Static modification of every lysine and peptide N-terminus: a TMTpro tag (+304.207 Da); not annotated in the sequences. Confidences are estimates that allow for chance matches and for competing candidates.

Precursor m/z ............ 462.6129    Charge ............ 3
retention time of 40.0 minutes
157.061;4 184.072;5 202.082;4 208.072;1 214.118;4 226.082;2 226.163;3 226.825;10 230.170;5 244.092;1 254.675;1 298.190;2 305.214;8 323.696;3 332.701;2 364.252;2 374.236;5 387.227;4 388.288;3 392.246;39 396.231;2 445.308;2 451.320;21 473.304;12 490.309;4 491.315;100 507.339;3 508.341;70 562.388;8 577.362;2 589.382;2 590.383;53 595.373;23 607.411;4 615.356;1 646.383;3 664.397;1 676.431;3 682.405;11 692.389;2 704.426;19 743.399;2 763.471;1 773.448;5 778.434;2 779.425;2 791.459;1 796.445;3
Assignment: SVVNSSGK
ID confidence: 99%
Chemical formula: C47[13C]14H106N12[15N]4O19
Error: -0.2 ppm
Cleavages seen: 7 of 7
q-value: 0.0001
Measured neutral mass: 1384.817 Da
Order taken from the database: none
What each peak is:
157.061;4 [none] 184.072;5 [int. NS-18] 202.082;4 [int. NS] 208.072;1 [none] 214.118;4 [int. VN] 226.082;2 [none] 226.163;3 [y1^2+] 226.825;10 [none] 230.170;5 [none] 244.092;1 [none] 254.675;1 [y2^2+] 298.190;2 [y3^2+] 305.214;8 [tag ion] 323.696;3 [none] 332.701;2 [y4-18^2+] 364.252;2 [a1] 374.236;5 [none] 387.227;4 [none] 388.288;3 [none] 392.246;39 [b1] 396.231;2 [none] 445.308;2 [none] 451.320;21 [y1] 473.304;12 [b2-18] 490.309;4 [none] 491.315;100 [b2] 507.339;3 [none] 508.341;70 [y2] 562.388;8 [a3] 577.362;2 [y3-18] 589.382;2 [none] 590.383;53 [b3] 595.373;23 [y3] 607.411;4 [none] 615.356;1 [none] 646.383;3 [none] 664.397;1 [y4-18] 676.431;3 [a4] 682.405;11 [y4] 692.389;2 [none] 704.426;19 [b4] 743.399;2 [none] 763.471;1 [none] 773.448;5 [b5-18] 778.434;2 [y5-18] 779.425;2 [y5-17] 791.459;1 [b5] 796.445;3 [y5]

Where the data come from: Protein digestion was performed with trypsin. The mass spectrometer used for acquisition was Orbitrap Fusion Lumos.